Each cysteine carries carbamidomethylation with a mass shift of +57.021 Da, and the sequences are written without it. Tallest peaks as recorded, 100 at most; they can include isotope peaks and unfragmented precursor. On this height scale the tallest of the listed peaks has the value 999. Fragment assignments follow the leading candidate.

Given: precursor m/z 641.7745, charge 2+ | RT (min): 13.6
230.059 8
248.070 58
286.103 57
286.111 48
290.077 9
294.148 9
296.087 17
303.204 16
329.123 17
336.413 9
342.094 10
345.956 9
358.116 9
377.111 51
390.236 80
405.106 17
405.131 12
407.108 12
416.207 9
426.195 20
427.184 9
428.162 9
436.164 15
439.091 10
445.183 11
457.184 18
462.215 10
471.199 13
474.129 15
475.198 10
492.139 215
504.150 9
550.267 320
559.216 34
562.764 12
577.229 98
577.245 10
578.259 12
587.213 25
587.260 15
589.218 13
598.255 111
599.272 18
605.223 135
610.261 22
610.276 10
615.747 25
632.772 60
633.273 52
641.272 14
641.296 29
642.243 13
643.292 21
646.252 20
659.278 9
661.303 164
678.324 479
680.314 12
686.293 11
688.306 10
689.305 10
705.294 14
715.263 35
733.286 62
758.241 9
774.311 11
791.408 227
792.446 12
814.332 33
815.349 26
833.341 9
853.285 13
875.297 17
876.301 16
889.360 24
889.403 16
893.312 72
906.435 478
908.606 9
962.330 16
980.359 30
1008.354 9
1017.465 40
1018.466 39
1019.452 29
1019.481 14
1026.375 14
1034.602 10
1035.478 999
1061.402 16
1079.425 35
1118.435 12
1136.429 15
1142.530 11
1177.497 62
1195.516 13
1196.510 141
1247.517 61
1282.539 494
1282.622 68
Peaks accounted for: 303.204 = y3 +VGK | 390.236 = y4 +S | 550.267 = y5 +C | 678.324 = y6 +Q | 791.408 = y7 +I | 906.435 = y8 +D | 1035.478 = y9 +E | 1195.516 = y10 +C | 598.255 = y10++ | 248.070 = b2 +SC | 377.111 = b3 +E | 492.139 = b4 +D | 605.223 = b5 +I | 733.286 = b6 +Q | 893.312 = b7 +C | 980.359 = b8 +S | 1079.425 = b9 +V | 1136.429 = b10 +G | 661.303 = y6-NH3 | 889.403 = y8-NH3 | 1017.465 = y9-H2O | 1177.497 = y10-H2O | 230.059 = b2-H2O | 474.129 = b4-H2O | 587.213 = b5-H2O | 715.263 = b6-H2O | 875.297 = b7-H2O | 962.330 = b8-H2O | 1061.402 = b9-H2O | 1118.435 = b10-H2O | 577.229 = a5 | 632.772 = p-H2O++ | 1282.539 = p | 405.106 = internal CED | 475.198 = internal QCSV | 633.273 = p-H2O++ M+1 | 876.301 = b7-H2O M+1 | 1018.466 = y9-H2O M+1
Top candidate: SCEDIQCSVGK
Assignment confidence: almost certain, 99%
Chemical formula: C49H83N15O21S2 | Calculated mass: 1281.5329 Da | Bond coverage: 10 of 10 | Neutral mass: 1281.534 Da | Order not fixed by the main ion series: none

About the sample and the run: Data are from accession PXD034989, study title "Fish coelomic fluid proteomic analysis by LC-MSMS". Sample conditions: organism: Oncorhynchus mykiss. The proteins underwent trypsin digestion. Instrument of acquisition: timsTOF Pro.